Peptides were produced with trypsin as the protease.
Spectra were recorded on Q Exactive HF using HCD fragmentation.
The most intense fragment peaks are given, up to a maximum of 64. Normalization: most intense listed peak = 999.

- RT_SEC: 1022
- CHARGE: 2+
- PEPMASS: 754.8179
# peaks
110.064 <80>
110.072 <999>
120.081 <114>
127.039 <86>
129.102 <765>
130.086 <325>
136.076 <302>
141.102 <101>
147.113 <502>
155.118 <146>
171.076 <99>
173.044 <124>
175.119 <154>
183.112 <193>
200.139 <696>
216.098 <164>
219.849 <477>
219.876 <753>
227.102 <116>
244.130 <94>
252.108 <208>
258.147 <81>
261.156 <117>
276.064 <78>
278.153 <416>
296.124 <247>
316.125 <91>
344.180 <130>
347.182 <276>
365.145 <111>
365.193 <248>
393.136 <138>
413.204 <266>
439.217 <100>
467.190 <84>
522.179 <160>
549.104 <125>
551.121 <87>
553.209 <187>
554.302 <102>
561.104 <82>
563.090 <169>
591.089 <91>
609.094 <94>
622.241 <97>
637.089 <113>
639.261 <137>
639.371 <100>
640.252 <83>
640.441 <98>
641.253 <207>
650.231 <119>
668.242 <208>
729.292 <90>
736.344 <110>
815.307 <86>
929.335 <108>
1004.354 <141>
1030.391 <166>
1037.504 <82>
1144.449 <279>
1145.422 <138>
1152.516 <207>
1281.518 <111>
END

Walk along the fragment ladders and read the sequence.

Taking the precursor at m/z 754.8179 with its charge of 2+, we get a neutral mass of 1507.621 Da.

y ions, from the C-terminus, starting at water plus a proton (19.018):
y1 147.113: +128.095 = K
y2 278.153: +131.040 = M
y4 553.209: +275.056 = maybe C(+57.02) + D; order not shown
y5 668.242: +115.033 = D
y6 815.307: +147.065 = F
y7 929.335: +114.028 = N
y8 1030.391: +101.056 = T
y9 1144.449: +114.058 = N
y10 1281.518: +137.069 = H
Last y ion to whole peptide (MH+): 227.11 = maybe L/I + N, or Q + V; order not shown

The steps fix <227.11>HNTNFD<275.056>MK, where a mass stands for residues that they leave open.

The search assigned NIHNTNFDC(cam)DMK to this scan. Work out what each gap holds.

227.11 = NI (calculated 227.127)
275.056 = C(cam)D (calculated 275.058)
The whole peptide comes to 1507.618 Da, against 1507.621 measured.

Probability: 99%
Assigned peaks: imm. H 110.072; imm. F 120.081; y1-H2O 129.102; y1-NH3 130.086; y1 147.113; a2 200.139; y2 278.153; b3-H2O 347.182; b3 365.193; y4 553.209; y10^2 641.253; y5-H2O 650.231; y5 668.242; y6 815.307; y7 929.335; y8 1030.391; y9 1144.449; y10 1281.518